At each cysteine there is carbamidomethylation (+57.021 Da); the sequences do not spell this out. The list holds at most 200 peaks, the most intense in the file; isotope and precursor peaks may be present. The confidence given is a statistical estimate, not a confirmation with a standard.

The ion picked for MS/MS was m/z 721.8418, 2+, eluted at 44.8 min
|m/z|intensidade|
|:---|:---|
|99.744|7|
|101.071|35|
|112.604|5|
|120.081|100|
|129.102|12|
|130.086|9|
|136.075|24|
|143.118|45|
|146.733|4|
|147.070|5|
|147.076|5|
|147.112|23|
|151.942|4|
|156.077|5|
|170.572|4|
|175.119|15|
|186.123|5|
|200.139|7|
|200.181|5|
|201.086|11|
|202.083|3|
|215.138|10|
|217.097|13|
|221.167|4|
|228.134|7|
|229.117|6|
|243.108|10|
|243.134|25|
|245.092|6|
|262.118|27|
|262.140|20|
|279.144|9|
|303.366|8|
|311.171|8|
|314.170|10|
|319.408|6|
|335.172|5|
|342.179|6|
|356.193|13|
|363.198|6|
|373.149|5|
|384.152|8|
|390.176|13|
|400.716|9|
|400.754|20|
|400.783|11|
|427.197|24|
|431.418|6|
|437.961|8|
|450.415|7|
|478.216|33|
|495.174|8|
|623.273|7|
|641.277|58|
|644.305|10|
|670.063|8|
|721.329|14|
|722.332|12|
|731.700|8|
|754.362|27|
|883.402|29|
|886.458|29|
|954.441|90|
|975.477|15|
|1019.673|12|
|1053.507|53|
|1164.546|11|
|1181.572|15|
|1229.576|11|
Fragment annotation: y1 +K = 147.112 | y2 +D = 262.140 | y4 +SE = 478.216 | y5 +Y = 641.277 | y6 +I = 754.362 | y7 +E = 883.402 | y8 +A = 954.441 | y9 +V = 1053.507 | y10 +Q = 1181.572 | b2 +FN = 262.118 | b3 +Q = 390.176 | y1-H2O = 129.102 | y1-NH3 = 130.086 | y5-H2O = 623.273 | y10-NH3 = 1164.546 | b2-NH3 = 245.092 | b3-NH3 = 373.149 | int QV-CO = 200.139 | int AE = 201.086 | int EI-CO = 215.138 | int QV = 228.134 | int NQ = 243.108 | int EI = 243.134 | int AEI = 314.170 | int NQV = 342.179 | int YSED = 495.174 | immonium Q = 101.071 | immonium F = 120.081 | immonium Y = 136.075
Best hit: FNQVAEIYSEDK (prob. 99%)
Calculated mass: 1441.6725 Da | Share of listed intensity explained: 63% | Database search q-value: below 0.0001 | Source protein: Peptidyl-prolyl cis-trans isomerase (G4V8N4) | Residues: 72-83 | Organism: Schistosoma mansoni | Precursor neutral mass: 1441.669 Da | Order taken from the database: F1-N2, S9-E10

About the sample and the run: The biological source of the sample is Schistosoma mansoni. Peptides were produced with trypsin as the protease. Spectra from Q Exactive HF.